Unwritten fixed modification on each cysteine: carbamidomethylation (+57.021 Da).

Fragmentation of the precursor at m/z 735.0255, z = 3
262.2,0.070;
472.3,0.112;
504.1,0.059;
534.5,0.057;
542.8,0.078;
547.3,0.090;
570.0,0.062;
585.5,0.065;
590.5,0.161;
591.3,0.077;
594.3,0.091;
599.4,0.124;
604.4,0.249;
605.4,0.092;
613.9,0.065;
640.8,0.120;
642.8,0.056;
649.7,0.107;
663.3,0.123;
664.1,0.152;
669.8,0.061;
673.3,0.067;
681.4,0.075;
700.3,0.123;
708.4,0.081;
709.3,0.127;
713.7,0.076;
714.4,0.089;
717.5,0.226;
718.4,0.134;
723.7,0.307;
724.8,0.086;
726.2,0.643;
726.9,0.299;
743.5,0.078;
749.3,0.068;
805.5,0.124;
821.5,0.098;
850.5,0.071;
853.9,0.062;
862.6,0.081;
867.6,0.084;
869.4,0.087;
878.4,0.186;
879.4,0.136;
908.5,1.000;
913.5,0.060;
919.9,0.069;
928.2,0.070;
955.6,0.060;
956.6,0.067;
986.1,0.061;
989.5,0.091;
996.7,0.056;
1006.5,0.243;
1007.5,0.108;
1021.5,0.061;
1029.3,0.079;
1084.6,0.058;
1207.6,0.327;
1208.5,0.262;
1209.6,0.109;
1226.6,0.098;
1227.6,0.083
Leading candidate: FLGHN(+0.98)GEINTLQGNLNWM(+15.99)K
Confidence in the match: 0.75
Could also be: FLGHNGEIN(+0.98)TLQGNLNWM(+15.99)K (0.10)
The peaks do not settle the modification site.
Species: Ceratopteris richardii
Precursor neutral mass: 2202.055 Da
Assignments, taking the likeliest candidate:
* 1006.5 = y8
* 878.4 = y7
* 590.5 = b11-H2O^2
* 599.4 = b11^2
* 805.5 = b15^2
* 663.3 = b12^2
* 1007.5 = y8 isotope
* 821.5 = y6
* 594.3 = y4
* 989.5 = y8-NH3
* 869.4 = b8
* 862.6 = b16^2
* 542.8 = b10^2
* 955.6 = b17^2
* 1084.6 = b10

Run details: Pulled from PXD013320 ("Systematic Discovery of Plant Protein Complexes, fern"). Origin (species): Ceratopteris richardii. The proteins were cleaved with trypsin. MS/MS acquired on Orbitrap Fusion. Fragments were measured at unit resolution, so match them within 0.5 m/z.